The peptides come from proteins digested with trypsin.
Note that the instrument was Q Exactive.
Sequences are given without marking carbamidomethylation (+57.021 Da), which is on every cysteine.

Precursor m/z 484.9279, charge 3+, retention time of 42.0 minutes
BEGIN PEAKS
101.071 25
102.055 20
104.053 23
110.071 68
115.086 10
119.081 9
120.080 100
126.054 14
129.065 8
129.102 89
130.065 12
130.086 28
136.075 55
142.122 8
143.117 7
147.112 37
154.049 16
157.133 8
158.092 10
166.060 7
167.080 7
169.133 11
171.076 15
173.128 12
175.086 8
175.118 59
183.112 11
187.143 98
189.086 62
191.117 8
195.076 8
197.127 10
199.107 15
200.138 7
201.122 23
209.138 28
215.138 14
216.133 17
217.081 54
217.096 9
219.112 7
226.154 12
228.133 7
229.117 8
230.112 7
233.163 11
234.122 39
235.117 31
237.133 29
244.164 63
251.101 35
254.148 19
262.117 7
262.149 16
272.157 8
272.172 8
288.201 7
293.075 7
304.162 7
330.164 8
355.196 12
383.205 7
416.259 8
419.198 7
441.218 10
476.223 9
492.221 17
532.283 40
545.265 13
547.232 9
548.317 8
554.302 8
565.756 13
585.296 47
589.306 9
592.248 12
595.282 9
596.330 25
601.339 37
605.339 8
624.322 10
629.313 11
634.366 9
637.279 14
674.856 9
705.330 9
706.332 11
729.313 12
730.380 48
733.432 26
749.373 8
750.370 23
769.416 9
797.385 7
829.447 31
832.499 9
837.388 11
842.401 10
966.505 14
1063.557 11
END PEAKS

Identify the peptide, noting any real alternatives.
1. NFKPHVEGQQIR: 99%

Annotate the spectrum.
- immonium Q, 101.071
- immonium E, 102.055
- immonium H, 110.071
- immonium F, 120.080
- y1-NH3, 158.092
- y1, 175.118
- a2, 234.122
- b2, 262.117
- y2, 288.201
- y3, 416.259
- y9++, 532.283
- y10++, 596.330
- y5, 601.339
- b5, 624.322
- y6, 730.380
- y7, 829.447
- y8, 966.505
- y9, 1063.557

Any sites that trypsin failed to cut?
None present.

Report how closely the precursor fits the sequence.
Theoretical m/z 484.9284; mass error -1.0 ppm.